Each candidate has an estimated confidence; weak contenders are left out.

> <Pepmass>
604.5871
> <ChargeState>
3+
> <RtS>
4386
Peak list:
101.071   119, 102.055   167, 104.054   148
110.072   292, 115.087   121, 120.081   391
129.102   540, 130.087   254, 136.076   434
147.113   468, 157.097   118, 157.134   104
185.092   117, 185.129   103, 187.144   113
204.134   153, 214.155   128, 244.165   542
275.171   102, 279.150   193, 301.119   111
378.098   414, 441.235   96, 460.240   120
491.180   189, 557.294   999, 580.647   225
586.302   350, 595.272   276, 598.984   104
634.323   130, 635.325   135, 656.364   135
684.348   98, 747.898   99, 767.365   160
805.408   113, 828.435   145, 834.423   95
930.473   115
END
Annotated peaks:
- 147.113: y1
- 244.165: y2
- 460.240: y4
- 557.294: y5
- 279.150: y5++
- 656.364: y6
- 378.098: b3
- 491.180: b4
- 129.102: y1-H2O
- 130.087: y1-NH3
- 157.097: internal-PS-CO
- 185.092: internal-PS
- 102.055: immonium E
- 104.054: immonium M
- 120.081: immonium F
Hits:
1. DDM[Oxidation]IFEDCGNVPSEPK: 0.90
Chemical formula: C75H114N18O30S2 | Calculated mass: 1810.7390 Da | Precursor error: +0.3 ppm | Bonds covered: 7 of 15 | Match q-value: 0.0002 | Protein match: Sodium/potassium-transporting ATPase subunit beta-1 (Atp1b1, P14094) | Residues: 119-134 | Organism: Mus musculus | Precursor neutral mass: 1810.739 Da

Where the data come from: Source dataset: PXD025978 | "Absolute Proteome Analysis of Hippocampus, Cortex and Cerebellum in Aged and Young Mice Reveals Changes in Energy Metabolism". The sample under study is from Mus musculus. Conditions of this sample: strain: C57BL/10J; extract: SDS lysate, MED FASP LysC and trypsin digest. Proteolysis: trypsin. Instrument and fragmentation method: Q Exactive HF, HCD.